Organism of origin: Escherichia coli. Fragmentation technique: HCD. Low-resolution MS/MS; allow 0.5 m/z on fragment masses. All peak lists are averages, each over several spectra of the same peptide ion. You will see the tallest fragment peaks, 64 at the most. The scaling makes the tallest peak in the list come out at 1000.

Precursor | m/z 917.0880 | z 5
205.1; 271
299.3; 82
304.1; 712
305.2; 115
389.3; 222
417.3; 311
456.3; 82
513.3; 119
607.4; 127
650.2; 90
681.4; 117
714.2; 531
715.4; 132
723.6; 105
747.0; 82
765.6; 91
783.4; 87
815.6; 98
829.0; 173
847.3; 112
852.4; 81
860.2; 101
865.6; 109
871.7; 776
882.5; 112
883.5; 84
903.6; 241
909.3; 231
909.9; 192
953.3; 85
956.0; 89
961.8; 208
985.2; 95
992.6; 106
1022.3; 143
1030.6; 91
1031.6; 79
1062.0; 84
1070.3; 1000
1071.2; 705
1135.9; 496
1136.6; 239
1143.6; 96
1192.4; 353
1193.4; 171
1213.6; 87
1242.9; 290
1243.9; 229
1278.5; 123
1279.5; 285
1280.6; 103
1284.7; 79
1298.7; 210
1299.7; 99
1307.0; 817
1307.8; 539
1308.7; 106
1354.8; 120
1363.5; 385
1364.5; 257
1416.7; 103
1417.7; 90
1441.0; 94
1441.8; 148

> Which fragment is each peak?
205.1 → b(2)
304.1 → b(3)
389.3 → a(4)
417.3 → b(4)
513.3 → y(5)
714.2 → b(7)
715.4 → b(7) iso1
765.6 → y(14)²⁺
783.4 → a(8)
829.0 → y(22)³⁺
871.7 → y(24)³⁺
909.3 → y(25)³⁺
953.3 → y(17)²⁺
985.2 → y(28)³⁺
992.6 → y(9)
1070.3 → y(19)²⁺
1135.9 → y(20)²⁺
1192.4 → y(11) or y(21)²⁺
1242.9 → y(22)²⁺
1278.5 → y(23)²⁺
1279.5 → y(12)
1280.6 → y(12) iso1
1284.7 → y(37)-NH3³⁺
1298.7 → b(13)
1299.7 → b(13) iso1
1307.0 → y(24)²⁺
1363.5 → y(25)²⁺
1416.7 → y(13)
1417.7 → y(13) iso1
1441.0 → b(42)³⁺ or y(27)²⁺

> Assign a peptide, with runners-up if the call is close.
GM(ox)VIPSLPTSEAVFLAAGVLGATIMPHVIYLHSSLTQHLHGGSR
Probability: 0.98
Competing matches: none found

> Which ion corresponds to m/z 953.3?
Ion y(17)²⁺ is the peak at m/z 953.3: the last 17 residues (VIYLHSSLTQHLHGGSR), charge 2+.

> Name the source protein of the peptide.
Divalent metal cation transporter MntH (mntH, P0A769), residues 185 to 228.